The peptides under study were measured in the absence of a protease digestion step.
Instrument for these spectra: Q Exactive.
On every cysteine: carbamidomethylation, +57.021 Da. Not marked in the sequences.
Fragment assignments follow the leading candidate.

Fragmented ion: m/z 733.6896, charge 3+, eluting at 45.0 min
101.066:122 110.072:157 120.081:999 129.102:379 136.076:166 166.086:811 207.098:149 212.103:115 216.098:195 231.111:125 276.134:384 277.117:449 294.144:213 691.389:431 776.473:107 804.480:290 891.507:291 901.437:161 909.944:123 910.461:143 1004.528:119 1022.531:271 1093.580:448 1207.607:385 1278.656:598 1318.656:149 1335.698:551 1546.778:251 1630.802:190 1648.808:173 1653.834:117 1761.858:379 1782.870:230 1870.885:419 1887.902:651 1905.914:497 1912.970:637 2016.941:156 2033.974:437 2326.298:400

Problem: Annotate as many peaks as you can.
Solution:
166.086 → y1
294.144 → y2
691.389 → b7
804.480 → b8
891.507 → b9
1022.531 → b10
1093.580 → b11
1207.607 → b12
1278.656 → b13
1335.698 → b14
1546.778 → b16
1761.858 → b18
909.944 → b19²⁺
1905.914 → b20
2033.974 → b21
276.134 → y2-H2O
277.117 → y2-NH3
1004.528 → b10-H2O
1318.656 → b14-NH3
1630.802 → b17-NH3
901.437 → b19-NH3²⁺
1887.902 → b20-H2O
2016.941 → b21-NH3
776.473 → a8
212.103 → PN internal
216.098 → NT internal
110.072 → immonium H
120.081 → immonium F

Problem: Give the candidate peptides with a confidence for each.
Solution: KHTGPGILSMANAGPNTNGSQF
Conf.: 99%

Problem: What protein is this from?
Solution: Peptidyl-prolyl cis-trans isomerase A (Ppia, P17742), residues 91 to 112.